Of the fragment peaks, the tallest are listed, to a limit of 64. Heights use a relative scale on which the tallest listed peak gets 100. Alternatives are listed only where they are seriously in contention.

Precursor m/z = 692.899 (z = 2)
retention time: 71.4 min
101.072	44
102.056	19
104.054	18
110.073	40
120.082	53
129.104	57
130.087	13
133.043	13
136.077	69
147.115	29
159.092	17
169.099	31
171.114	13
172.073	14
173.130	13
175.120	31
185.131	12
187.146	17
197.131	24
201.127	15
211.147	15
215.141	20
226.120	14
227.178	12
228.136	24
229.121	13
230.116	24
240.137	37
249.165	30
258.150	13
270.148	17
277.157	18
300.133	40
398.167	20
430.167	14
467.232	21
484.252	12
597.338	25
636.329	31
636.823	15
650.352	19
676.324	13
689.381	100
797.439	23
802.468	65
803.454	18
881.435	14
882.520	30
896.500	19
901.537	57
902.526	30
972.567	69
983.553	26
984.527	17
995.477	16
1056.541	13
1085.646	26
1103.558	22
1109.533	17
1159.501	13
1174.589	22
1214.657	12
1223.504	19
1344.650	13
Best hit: GNQLAVLPAGAFAR (very strong, 99%)
Modified residues: none | Calculated mass: 1383.7623 Da | Matched intensity: 33% | Backbone bonds with an ion: 7 of 13 | From protein: Trophoblast glycoprotein (TPBG, Q13641) | Protein positions: 100-113 | Peptide ends: one end was not made by the enzyme | Order taken from the database: G1-N2, P8-A13
Fragment ions:
101.07	immonium Q
120.08	immonium F
172.07	b2
175.12	y1
226.12	int PAG
300.13	b3
467.23	b5-NH3
484.25	b5
689.38	y7
802.47	y8
901.54	y9
972.57	y10
1085.65	y11

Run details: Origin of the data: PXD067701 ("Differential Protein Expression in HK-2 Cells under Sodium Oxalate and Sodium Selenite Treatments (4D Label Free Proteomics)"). The sample analysed here came from Homo sapiens. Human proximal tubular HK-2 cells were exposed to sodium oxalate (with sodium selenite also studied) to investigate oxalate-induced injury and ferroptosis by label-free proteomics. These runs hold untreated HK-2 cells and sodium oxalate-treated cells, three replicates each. Enzyme: trypsin. Recorded with HCD fragmentation (instrument: Q Exactive).